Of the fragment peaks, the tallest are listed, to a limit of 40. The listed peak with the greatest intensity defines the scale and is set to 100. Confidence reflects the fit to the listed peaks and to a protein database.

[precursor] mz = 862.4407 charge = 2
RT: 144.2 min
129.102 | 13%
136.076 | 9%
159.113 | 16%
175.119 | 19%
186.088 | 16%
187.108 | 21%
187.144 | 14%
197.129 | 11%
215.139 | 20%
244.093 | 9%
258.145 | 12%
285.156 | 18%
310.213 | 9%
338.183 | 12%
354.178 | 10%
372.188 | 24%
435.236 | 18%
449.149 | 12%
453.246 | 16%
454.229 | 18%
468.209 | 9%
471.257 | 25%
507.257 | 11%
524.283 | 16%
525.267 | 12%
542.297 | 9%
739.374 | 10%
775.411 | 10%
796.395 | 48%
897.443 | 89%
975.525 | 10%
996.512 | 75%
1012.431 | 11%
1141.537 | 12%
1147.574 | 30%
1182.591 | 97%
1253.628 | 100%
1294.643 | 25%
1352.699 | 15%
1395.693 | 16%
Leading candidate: SVANVAWVTGSTNVYR
How sure: almost certain, 99%
Mods: none | Chemical formula: C76H118N22O24 | Calculated mass: 1722.8689 Da | Intensity explained: 74% | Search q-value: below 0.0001 | Protein match: RING-type E3 ubiquitin transferase (mib2, Q9VJ14) | Position in protein: 193-208 | Neutral mass: 1722.867 Da
Annotated peaks: 136.08: Imm-Y; 159.11: a2; 175.12: y1; 186.09: internal AN; 187.11: b2; 258.15: b3; 285.16: internal VAN; 338.18: y2; 354.18: b4-H2O; 372.19: b4; 453.25: b5-H2O; 454.23: b5-NH3; 471.26: b5; 524.28: b6-H2O; 525.27: b6-NH3; 542.30: b6; 739.37: y6; 796.40: y7; 897.44: y8; 996.51: y9; 1182.59: y10; 1253.63: y11; 1352.70: y12

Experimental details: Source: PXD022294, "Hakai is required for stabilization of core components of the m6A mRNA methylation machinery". Organism: Drosophila melanogaster. Conditions of this sample: strain: S2R+; material: cells; genotype: control knockdown (lacZ dsRNA). Proteolysis: trypsin. Instrument: Q Exactive Plus, HCD.